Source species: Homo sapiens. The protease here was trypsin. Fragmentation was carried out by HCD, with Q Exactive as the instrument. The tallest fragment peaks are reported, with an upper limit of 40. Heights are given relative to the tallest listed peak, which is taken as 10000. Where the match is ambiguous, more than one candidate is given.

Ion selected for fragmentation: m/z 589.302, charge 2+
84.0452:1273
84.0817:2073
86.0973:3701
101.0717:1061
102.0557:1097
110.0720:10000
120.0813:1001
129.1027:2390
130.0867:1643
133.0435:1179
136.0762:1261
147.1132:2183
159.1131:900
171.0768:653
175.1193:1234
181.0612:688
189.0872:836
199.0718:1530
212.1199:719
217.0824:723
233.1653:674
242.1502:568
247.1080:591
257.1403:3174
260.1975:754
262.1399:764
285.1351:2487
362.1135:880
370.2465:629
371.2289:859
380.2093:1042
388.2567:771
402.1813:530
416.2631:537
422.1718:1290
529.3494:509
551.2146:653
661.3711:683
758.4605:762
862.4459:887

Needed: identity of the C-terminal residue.
Lysine, written K.

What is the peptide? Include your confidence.
1) ESVSNC(cam)IQLK (prob. 99%)

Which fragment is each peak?
147.1132 -> y1 | 260.1975 -> y2 | 388.2567 -> y3 | 661.3711 -> y5 | 862.4459 -> y7 | 217.0824 -> b2 | 129.1027 -> y1-H2O | 130.0867 -> y1-NH3 | 370.2465 -> y3-H2O | 371.2289 -> y3-NH3 | 199.0718 -> b2-H2O | 102.0557 -> a1 | 189.0872 -> a2 | 362.1135 -> internal-SNC(cam) | 402.1813 -> internal-C(cam)IQ | 84.0452 -> imm E-H2O | 84.0817 -> imm K-NH3 | 86.0973 -> imm L/I | 101.0717 -> imm Q | 133.0435 -> imm C(cam)

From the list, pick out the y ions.
y1, y2, y3, y5 and y7.

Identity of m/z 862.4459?
The ion y7 gives the peak at m/z 862.4459; it corresponds to the last 7 residues (SNCIQLK), charge 1+.

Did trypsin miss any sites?
None.

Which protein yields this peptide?
Malignant T-cell-amplified sequence 2 (MCTS2, A0A3B3IRV3), residues 9 to 18.